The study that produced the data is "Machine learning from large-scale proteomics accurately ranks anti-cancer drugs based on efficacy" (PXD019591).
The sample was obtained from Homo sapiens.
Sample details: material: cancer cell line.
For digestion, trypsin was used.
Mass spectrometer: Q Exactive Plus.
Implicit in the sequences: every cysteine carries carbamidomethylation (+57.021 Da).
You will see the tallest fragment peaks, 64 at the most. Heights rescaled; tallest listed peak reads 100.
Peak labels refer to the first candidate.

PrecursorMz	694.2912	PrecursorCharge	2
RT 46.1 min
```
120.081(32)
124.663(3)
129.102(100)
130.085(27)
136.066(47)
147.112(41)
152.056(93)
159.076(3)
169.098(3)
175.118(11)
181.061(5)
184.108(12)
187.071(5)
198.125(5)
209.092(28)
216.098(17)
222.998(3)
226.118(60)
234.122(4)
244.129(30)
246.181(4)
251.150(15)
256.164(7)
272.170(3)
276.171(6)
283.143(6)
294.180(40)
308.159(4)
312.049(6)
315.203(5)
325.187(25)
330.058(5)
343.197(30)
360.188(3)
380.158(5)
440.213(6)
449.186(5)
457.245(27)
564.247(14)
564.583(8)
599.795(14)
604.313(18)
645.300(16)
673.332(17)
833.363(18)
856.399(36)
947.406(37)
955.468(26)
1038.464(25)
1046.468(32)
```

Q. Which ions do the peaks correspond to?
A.
129.102	y1-H2O
226.118	b2-H2O
147.112	y1
294.180	y2
947.406	y7-H3PO4
1046.468	y8-H3PO4
120.081	immonium F
343.197	b3
244.129	b2
130.085	y1-NH3
325.187	b3-H2O
833.363	b7-H3PO4
604.313	y4
673.332	y5-H3PO4
645.300	p-H3PO4^2
440.213	b4-NH3
276.171	y2-H2O
315.203	a3

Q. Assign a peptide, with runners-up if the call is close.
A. DKVNCS(+79.97)FYFK
Estimated probability: 99%
Not ruled out: -

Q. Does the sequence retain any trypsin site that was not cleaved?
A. Missed cleavage count: 1; located after K2.

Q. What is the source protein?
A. Splicing factor U2AF 35 kDa subunit (U2AF1, Q01081), residues 14 to 23 (shared; other genes: 1).

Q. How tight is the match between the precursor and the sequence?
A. The theoretical m/z is 694.2912, which gives an error of -0.1 ppm.

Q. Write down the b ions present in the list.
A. b2 and b3.